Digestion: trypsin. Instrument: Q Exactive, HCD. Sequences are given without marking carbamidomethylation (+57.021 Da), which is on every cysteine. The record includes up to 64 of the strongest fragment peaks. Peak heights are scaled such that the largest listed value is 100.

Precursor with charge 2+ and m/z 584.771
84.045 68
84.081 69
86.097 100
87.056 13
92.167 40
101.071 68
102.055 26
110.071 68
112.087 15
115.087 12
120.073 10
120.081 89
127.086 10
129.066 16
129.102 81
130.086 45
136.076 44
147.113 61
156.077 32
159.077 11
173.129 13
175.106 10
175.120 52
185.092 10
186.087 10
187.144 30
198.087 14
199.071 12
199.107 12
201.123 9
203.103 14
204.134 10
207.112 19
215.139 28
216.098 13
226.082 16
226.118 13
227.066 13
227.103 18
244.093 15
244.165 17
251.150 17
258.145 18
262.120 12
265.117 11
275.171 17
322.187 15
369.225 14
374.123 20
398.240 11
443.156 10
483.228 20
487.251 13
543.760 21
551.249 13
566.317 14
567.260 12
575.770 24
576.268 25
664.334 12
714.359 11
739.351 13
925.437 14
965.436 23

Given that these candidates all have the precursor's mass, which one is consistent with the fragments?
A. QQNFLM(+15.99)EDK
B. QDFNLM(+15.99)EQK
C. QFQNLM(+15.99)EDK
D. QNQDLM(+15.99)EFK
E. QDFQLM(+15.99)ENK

Option: B; peptide: QDFNLM(+15.99)EQK.

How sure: confident, 99%
Fragment ions: 86.097 = immonium L/I, 120.081 = immonium F, 129.102 = y1-H2O, 84.081 = immonium K-NH3, 101.071 = a1, 84.045 = immonium E-H2O, 147.113 = y1, 130.086 = y1-NH3, 102.055 = immonium E, 258.145 = y2-NH3, 275.171 = y2, 226.082 = b2-H2O, 244.093 = b2, 925.437 = y7, 216.098 = a2, 487.251 = y4-CH4SO, 227.066 = b2-NH3, 551.249 = y4, 87.056 = immonium N, 664.334 = y5